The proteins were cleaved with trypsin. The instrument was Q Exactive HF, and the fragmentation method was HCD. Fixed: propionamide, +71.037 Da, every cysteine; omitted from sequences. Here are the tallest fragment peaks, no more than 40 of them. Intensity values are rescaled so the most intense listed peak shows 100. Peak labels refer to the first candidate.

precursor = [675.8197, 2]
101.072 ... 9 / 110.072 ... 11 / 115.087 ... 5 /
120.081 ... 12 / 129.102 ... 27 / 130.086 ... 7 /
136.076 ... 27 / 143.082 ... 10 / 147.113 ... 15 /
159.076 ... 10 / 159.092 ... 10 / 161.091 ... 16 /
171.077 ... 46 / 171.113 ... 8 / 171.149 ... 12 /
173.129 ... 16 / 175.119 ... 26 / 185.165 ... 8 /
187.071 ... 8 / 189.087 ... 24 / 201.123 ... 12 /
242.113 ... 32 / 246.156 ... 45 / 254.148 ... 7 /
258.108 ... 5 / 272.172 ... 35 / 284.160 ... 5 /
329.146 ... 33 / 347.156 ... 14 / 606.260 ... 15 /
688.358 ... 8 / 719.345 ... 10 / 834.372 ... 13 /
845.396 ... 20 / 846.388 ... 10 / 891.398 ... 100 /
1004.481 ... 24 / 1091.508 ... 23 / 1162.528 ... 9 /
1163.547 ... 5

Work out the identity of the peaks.
y(1) 175.119
y(2) 246.156
y(5) 606.260
y(6) 719.345
y(7) 834.372
y(8) 891.398
y(9) 1004.481
y(10) 1091.508
b(2) 189.087
b(4) 347.156
b(2)-H2O 171.077
b(3)-H2O 242.113
b(4)-H2O 329.146
a(2) 161.091
internal SA 159.076
internal IG 171.113
internal SI-CO 173.129
internal AD 187.071
internal SI 201.123
internal ADA 258.108

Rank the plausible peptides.
1. TSASIGS(+27.99)LCADAR 0.90

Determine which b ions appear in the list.
b2 and b4.

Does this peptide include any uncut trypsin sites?
No missed sites.

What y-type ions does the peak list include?
y1, y2, y5, y6, y7, y8, y9 and y10.